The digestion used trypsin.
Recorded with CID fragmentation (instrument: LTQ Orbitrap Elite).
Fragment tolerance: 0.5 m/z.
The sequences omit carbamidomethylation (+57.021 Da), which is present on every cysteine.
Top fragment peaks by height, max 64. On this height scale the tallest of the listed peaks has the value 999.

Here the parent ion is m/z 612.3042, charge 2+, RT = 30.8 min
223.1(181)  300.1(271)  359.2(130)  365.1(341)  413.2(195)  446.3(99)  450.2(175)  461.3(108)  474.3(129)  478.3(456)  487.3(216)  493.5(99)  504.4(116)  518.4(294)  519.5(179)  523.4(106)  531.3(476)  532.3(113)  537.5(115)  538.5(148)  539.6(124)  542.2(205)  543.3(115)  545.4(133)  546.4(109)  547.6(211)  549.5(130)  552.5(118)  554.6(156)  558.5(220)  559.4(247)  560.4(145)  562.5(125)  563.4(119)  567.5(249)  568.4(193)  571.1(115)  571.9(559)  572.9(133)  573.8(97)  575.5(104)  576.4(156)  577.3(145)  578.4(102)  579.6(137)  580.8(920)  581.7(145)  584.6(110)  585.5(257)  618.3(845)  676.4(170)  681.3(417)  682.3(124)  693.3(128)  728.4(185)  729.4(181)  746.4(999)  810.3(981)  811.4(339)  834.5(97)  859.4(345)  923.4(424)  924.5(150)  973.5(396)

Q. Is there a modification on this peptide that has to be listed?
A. No reportable modification.

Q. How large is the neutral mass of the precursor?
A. Neutral mass = 2 × (m/z − 1.00728) = 1222.594 Da.

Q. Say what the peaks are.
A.
a2 223.1
y3 359.2
b3 365.1
a4 450.2
b4-NH3 461.3
y4 474.3
b4 478.3
y9 2+ 487.3
y5 531.3
y5 iso1 532.3
y6 618.3
b6 693.3
y7 746.4
y8 859.4
y9 973.5

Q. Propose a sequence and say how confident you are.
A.
1) SYNLQSGDALR	0.99

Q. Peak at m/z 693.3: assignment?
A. m/z 693.3 represents b6, namely the first 6 residues (SYNLQS), charge 1+.

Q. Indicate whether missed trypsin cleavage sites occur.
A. None present.